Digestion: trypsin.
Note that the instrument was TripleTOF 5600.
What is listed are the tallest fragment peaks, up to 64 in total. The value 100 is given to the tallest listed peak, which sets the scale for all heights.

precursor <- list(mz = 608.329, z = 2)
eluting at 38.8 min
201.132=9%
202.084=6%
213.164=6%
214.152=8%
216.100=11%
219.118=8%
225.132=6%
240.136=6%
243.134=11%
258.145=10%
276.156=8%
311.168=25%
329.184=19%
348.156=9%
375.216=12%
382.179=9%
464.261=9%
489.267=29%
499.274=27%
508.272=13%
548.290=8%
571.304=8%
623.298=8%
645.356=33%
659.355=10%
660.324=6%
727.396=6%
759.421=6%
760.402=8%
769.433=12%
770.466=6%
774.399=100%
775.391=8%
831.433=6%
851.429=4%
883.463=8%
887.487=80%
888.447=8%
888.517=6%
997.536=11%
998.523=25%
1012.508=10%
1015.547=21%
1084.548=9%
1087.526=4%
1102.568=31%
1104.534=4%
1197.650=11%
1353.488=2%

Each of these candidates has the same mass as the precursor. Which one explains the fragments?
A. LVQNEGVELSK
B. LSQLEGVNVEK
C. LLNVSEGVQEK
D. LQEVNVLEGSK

Answer: B

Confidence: very high
Matched peaks: internal-SQ = 216.100, internal-LE = 243.134, y2-H2O+ = 258.145, y2+ = 276.156, b3-H2O+ = 311.168, b3+ = 329.184, y4+ = 489.267, y9-H2O++ = 499.274, y9++ = 508.272, b5+ = 571.304, y6+ = 645.356, b7+ = 727.396, y7+ = 774.399, y8+ = 887.487, y9-H2O+ = 997.536, y9-NH3+ = 998.523, y9+ = 1015.547, y10-H2O+ = 1084.548, y10+ = 1102.568